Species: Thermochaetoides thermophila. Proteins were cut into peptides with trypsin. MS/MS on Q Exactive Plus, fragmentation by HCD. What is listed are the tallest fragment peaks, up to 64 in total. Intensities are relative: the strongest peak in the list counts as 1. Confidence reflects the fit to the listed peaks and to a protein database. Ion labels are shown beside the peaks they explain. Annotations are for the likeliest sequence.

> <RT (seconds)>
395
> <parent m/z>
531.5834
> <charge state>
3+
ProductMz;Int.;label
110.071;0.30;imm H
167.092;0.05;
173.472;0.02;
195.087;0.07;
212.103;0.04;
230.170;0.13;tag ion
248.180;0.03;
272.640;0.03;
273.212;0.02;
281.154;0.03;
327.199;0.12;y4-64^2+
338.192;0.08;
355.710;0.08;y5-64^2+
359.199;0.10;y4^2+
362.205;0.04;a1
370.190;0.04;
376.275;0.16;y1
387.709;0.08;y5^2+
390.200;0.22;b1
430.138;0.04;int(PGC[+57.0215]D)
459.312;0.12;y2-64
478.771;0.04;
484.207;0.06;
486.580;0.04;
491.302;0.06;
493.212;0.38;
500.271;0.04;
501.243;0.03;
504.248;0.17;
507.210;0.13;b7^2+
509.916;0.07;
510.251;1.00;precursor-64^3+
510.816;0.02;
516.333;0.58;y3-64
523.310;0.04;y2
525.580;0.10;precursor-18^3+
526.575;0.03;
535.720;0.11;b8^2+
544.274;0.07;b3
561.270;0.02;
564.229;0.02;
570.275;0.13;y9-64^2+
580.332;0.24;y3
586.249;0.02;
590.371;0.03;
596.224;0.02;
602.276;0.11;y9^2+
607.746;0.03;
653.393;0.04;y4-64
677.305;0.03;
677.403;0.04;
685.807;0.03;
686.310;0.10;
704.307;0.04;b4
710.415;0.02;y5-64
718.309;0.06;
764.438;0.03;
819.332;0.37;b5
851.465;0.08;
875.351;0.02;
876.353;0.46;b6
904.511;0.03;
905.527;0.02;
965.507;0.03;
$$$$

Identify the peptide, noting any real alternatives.
[+229.1629]-C[+57.0215]PGC[+57.0215]DGHGM[+15.9949]K[+229.1629] (confident, 99%)

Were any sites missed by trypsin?
No site was missed.